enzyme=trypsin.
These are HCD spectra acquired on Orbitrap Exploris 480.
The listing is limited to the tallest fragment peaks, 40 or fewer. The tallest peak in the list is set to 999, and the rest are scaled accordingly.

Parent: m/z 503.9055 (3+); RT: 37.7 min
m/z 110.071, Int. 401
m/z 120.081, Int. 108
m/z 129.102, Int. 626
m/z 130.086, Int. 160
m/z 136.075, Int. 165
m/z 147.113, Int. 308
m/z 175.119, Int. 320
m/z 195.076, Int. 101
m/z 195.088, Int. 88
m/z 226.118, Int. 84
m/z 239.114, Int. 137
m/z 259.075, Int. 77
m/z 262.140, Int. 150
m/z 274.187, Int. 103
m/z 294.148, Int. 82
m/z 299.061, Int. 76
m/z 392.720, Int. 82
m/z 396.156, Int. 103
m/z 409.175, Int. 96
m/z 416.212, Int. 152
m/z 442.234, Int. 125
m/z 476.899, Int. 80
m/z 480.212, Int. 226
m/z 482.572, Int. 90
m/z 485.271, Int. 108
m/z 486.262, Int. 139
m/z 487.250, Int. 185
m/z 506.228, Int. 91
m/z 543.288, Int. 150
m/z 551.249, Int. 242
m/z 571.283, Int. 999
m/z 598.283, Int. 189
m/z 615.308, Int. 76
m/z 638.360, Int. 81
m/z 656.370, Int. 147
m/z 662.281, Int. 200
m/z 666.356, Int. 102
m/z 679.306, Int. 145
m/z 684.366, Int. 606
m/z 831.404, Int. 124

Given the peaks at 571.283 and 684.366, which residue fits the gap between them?
The interval measures 113.083 and matches leucine or isoleucine (L/I), residue mass 113.084.

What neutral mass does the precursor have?
Mass (neutral) 1508.695 Da, computed as (m/z − 1.00728) × 3.

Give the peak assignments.
147.113 is y1; 262.140 is y2; 409.175 is y3; 480.212 is y4; 551.249 is y5; 679.306 is y6; 571.283 is b5; 684.366 is b6; 831.404 is b7; 129.102 is y1-H2O; 130.086 is y1-NH3; 416.212 is y4-CH4SO; 487.250 is y5-CH4SO; 615.308 is y6-CH4SO; 662.281 is y6-NH3; 120.081 is b2-NH3^2; 666.356 is b6-H2O; 543.288 is a5; 656.370 is a6; 482.572 is prec-CH4SO^3

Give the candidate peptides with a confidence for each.
VRDAEIM(+15.99)QAAM(+15.99)DK
Match confidence: 99%